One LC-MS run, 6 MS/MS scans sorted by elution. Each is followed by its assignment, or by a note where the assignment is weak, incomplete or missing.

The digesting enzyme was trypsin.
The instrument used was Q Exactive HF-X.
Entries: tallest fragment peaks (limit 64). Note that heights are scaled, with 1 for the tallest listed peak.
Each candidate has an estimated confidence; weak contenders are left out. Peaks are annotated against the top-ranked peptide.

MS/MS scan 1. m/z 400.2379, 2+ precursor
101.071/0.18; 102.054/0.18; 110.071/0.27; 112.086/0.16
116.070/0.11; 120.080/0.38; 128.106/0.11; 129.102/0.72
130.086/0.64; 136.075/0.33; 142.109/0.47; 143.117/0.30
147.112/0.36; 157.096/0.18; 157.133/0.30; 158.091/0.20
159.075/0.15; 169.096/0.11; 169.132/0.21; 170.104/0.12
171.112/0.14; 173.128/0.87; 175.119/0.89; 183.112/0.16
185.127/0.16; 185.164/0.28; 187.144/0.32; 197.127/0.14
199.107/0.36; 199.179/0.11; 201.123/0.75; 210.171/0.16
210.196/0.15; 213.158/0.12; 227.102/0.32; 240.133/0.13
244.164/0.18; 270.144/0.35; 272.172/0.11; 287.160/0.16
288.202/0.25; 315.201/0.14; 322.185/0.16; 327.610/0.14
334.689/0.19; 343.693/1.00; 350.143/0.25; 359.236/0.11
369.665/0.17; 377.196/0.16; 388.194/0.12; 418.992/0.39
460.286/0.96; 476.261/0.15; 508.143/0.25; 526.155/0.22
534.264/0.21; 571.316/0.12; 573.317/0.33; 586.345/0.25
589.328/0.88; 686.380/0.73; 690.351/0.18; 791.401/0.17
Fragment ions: imm(E) (102.054) | imm(R-NH3) (112.086) | y1-NH3 (158.091) | y1 (175.119) | y2 (288.202) | y6-H2O^2+ (334.689) | y6^2+ (343.693) | y3 (359.236) | y4 (460.286) | y5-H2O (571.316) | y5 (589.328) | y6 (686.380)
Candidate: IPETALR (confidence 0.98)
Residues the ladder does not order: none

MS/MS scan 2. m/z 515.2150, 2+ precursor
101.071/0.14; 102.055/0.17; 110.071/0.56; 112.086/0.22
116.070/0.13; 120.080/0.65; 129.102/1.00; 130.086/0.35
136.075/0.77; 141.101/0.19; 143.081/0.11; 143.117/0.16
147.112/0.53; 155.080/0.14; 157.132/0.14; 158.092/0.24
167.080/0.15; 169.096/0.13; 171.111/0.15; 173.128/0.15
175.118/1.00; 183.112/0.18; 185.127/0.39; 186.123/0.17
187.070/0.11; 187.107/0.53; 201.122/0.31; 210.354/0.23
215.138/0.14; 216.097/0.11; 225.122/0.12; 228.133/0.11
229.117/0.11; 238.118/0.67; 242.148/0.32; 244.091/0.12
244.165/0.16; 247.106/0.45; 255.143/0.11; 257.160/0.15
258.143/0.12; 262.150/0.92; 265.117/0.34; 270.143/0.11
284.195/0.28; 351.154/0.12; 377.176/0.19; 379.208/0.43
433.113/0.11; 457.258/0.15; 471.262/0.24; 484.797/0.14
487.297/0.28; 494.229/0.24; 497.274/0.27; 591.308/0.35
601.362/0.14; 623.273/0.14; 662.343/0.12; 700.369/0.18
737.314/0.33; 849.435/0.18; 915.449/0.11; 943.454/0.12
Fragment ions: a1 (102.055) | imm(R-NH3) (112.086) | imm(F) (120.080) | imm(Y) (136.075) | y1-NH3 (158.092) | y1 (175.118) | a2 (265.117) | y3 (379.208) | y4 (494.229) | y5 (623.273) | y6 (737.314)
Candidate: EYNEDGFR (confidence 0.80); something else (confidence 0.20)

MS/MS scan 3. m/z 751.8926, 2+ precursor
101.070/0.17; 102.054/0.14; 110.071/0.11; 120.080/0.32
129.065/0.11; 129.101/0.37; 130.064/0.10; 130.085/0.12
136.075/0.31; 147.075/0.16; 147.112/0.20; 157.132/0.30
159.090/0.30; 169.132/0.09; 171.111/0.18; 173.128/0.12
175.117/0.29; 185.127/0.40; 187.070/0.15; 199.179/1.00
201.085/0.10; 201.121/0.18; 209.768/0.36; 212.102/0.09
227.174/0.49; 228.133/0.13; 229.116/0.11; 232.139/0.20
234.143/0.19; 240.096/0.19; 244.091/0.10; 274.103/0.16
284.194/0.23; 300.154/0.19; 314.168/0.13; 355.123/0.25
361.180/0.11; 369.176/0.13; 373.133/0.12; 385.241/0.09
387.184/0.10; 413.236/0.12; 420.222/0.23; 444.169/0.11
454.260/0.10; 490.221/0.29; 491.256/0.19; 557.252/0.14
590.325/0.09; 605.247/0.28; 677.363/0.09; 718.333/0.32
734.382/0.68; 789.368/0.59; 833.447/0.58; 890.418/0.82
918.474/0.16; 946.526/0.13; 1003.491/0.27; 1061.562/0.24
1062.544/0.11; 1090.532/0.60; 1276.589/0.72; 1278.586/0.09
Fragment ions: imm(E) (102.054) | int(AL-CO) (157.132) | int(LG) (171.111) | int(SL-CO) (173.128) | y1 (175.117) | int(AL) (185.127) | int(GE) (187.070) | a2 (199.179) | int(SL) (201.121) | b2 (227.174) | int(LD) (229.116) | y2 (232.139) | int(GES) (274.103) | b3 (284.194) | int(LGE) (300.154) | y3 (361.180) | a4 (385.241) | int(LGES) (387.184) | b4 (413.236) | y4 (490.221) | y5 (605.247) | y6 (718.333) | y7 (789.368) | y8 (890.418) | y9 (1003.491) | y10 (1090.532) | y12 (1276.589)
Candidate: LLGESLTALDEEGR (confidence 0.90)
Residues the ladder does not order: none

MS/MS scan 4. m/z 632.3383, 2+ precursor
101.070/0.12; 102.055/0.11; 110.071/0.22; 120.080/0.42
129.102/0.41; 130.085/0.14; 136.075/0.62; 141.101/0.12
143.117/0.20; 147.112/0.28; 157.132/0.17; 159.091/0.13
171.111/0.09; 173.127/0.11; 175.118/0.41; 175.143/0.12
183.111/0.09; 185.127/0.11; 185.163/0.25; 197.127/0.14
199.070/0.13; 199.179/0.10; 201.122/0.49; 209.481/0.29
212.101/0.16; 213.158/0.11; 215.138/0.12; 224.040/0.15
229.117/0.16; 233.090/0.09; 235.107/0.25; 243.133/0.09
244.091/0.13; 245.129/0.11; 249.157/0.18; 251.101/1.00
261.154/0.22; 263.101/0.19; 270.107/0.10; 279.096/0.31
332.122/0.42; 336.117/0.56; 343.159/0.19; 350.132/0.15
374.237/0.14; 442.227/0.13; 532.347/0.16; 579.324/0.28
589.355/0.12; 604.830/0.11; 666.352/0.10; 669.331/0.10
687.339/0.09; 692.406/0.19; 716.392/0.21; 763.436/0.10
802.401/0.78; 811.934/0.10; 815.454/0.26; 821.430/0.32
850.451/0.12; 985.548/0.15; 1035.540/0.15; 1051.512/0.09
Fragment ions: imm(Y) (136.075) | y1 (175.118) | a2 (201.122) | b2 (229.117) | y5 (579.324) | y6 (692.406) | y7 (763.436) | y10 (1035.540)
Candidate: DITGNAIGAYIR (confidence 0.70); something else (confidence 0.30)

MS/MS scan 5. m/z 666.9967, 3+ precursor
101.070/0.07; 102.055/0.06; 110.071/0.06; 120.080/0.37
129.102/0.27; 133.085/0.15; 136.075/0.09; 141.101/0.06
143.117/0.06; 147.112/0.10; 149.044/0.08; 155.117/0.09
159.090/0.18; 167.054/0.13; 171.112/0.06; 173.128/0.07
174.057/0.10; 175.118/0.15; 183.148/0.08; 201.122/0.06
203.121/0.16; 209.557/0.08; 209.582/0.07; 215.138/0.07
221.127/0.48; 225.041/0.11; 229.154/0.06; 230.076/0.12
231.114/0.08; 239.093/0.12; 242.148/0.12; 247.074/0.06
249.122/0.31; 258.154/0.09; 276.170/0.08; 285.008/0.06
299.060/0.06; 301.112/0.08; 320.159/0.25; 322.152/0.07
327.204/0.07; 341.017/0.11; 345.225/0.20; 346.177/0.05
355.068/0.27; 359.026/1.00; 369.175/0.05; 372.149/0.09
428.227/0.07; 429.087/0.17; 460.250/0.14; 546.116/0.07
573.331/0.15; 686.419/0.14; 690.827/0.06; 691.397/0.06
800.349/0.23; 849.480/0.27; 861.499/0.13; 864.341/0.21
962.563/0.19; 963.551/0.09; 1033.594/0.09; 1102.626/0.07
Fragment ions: imm(F) (120.080) | imm(W) (159.090) | y1 (175.118) | a2 (221.127) | b2-H2O (231.114) | int(GLA) (242.148) | b2 (249.122) | y2-CH4SO (258.154) | b3 (320.159) | y2 (322.152) | int(ALWG) (428.227) | y12^2+ (690.827) | y7-CH4SO (800.349) | y7 (864.341)
Candidate: TFALWGLAFKPNTDDM[Oxidation]R (confidence 0.70); something else (confidence 0.30)

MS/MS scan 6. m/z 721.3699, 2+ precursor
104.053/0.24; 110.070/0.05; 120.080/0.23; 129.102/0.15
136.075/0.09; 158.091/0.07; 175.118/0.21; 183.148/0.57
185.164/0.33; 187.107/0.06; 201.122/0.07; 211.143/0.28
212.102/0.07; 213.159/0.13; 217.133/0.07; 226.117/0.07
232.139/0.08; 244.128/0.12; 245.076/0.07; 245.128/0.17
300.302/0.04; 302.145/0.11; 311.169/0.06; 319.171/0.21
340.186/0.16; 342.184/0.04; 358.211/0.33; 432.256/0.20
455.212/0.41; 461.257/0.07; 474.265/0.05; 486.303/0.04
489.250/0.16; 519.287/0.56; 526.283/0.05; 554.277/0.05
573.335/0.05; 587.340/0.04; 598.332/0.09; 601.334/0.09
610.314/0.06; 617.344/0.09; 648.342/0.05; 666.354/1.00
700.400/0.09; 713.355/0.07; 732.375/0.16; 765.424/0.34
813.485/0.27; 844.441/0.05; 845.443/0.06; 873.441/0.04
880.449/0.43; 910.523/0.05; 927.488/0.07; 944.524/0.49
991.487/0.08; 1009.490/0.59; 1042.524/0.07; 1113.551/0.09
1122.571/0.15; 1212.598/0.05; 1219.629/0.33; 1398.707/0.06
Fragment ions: imm(F) (120.080) | imm(Y) (136.075) | y1-NH3 (158.091) | y1 (175.118) | b2-H2O (212.102) | b3-H2O (311.169) | y4 (598.332) | y5 (713.355) | y7 (927.488) | y8 (1042.524) | y9 (1113.551)
Candidate: QTVADTLDYFLR (confidence 0.90)
Residues the ladder does not order: Q1-V3, T6-L7, Y9-L11